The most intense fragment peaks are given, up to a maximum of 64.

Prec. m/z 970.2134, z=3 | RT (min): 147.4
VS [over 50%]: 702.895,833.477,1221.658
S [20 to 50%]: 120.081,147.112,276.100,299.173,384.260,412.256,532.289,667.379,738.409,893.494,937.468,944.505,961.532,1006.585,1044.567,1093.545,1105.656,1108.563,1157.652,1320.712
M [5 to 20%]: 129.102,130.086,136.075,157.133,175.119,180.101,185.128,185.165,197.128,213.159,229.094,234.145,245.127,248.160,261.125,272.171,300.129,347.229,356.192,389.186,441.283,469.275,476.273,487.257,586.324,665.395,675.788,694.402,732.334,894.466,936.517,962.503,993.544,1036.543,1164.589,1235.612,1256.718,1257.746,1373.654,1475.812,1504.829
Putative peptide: ALGGIGPVDLLVNNAALVIM[Oxidation]QPFLEVTK (99%)
Modifications: oxidation on M20
Elemental formula: C133H222N32O38S
Calculated monoisotopic mass: 2907.6144 Da
Matched intensity: 64%
Backbone bonds with an ion: 19 of 27
Protein: Carbonyl reductase [NADPH] 2 (Cbr2, P08074)
Taxon: Mus musculus
Observed mass: 2907.618 Da
Order not shown by the fragments: A1-L2, P7-V8, D9-L10, N13-A15, P22-L24
Peaks accounted for: y7 at 833.477, y10 at 1221.658, y9 at 1108.563, a5 at 384.260, imm. F at 120.081, b4 at 299.173, y11 at 1320.712, y10-CH4SO at 1157.652, y8-NH3 at 944.505, b5 at 412.256, b11 at 1006.585, y9-CH4SO at 1044.567, b10 at 893.494, b12 at 1105.656, internal M[Oxidation]Q at 276.100, y1 at 147.112, y8 at 961.532, y1-H2O at 129.102, y2 at 248.160, internal LV at 213.159, y3 at 347.229, a2 at 157.133, y11-CH4SO at 1256.718, internal IM[Oxidation]Q at 389.186, internal LV-CO at 185.165, internal NNA at 300.129, a6 at 441.283, b6 at 469.275, internal NN at 229.094, y4 at 476.273, b2 at 185.128, internal IM[Oxidation] at 261.125, y13 at 1504.829, internal PV at 197.128, y1-NH3 at 130.086, b16 at 1475.812, b8 at 665.395, internal PF at 245.127, internal PFLEV at 586.324

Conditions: Origin (species): Mus musculus. Peptides were generated by digestion with trypsin.